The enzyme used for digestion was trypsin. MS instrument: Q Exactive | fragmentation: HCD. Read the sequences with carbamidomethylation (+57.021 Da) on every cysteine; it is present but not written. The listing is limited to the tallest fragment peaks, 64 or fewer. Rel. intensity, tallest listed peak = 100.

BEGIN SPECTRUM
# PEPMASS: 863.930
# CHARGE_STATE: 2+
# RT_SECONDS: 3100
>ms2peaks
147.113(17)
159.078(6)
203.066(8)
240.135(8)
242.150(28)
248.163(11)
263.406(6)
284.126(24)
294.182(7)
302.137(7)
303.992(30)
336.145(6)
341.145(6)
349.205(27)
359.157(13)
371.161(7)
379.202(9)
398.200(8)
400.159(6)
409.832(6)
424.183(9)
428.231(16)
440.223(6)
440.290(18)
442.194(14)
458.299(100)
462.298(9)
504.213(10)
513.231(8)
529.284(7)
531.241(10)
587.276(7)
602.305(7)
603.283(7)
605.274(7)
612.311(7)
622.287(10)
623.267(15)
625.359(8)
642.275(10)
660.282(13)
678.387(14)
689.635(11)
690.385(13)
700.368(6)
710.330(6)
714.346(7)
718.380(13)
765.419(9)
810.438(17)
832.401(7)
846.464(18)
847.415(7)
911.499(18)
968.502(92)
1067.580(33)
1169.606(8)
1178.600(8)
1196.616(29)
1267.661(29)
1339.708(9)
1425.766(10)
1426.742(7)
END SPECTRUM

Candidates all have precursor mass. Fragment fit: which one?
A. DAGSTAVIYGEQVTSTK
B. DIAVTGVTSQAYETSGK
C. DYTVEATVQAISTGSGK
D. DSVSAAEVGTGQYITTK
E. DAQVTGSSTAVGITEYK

DSVSAAEVGTGQYITTK, candidate D. The b and y ions that match come to 2 for A, 2 for B, 1 for C, 15 for D and 1 for E.

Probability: 99%
Explained peaks:
y9 968.502
y10 1067.580
y12 1267.661
y11 1196.616
y3 349.205
b3-H2O 284.126
y8 911.499
y7 810.438
y1 147.113
b5-H2O 442.194
SAAE internal 359.157
b7 660.282
y2 248.163
b7-H2O 642.275
b6 531.241
y4 462.298
b6-H2O 513.231
y5 625.359
b2 203.066
y11-H2O 1178.600
b4-H2O 371.161
b3 302.137
SA internal 159.078